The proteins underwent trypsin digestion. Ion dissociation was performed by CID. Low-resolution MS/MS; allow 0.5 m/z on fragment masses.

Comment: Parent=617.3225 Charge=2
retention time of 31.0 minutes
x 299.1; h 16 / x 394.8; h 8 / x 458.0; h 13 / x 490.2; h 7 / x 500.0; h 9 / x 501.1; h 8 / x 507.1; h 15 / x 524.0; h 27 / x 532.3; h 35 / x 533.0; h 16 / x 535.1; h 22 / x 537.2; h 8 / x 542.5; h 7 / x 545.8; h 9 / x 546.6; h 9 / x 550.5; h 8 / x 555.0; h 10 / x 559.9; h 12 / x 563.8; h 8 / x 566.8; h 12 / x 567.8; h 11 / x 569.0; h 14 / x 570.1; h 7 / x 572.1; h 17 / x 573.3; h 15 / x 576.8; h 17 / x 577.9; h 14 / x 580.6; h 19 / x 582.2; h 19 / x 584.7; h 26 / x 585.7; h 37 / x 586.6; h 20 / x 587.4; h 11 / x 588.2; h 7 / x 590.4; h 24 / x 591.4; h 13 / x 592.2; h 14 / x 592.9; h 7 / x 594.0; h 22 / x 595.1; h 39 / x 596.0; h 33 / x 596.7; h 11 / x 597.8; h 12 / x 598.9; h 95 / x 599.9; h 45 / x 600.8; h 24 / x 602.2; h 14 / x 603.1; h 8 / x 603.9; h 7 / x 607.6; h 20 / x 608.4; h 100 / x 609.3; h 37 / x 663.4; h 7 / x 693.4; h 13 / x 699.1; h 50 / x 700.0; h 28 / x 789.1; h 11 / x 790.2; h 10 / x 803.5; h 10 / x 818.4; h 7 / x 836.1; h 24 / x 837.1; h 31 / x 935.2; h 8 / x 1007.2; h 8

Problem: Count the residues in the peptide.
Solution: It contains 10 residues.

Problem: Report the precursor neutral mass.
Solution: The calculation (m/z − 1.00728) × 2 returns 1232.630 Da.

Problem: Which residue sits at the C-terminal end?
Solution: That is arginine (R).

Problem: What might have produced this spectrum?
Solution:
1. GLQVHPYTYR | 95%

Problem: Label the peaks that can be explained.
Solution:
- 602.2: y4+
- 699.1: y5+
- 836.1: y6+
- 935.2: y7+
- 532.3: y8++
- 299.1: b3+
- 535.1: b5+
- 608.4: precursor-H2O++
- 603.1: y4+ M+1
- 700.0: y5+ M+1

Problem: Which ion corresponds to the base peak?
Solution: Ion: precursor-H2O++. m/z: 608.4. Corresponds to the whole peptide after loss of water.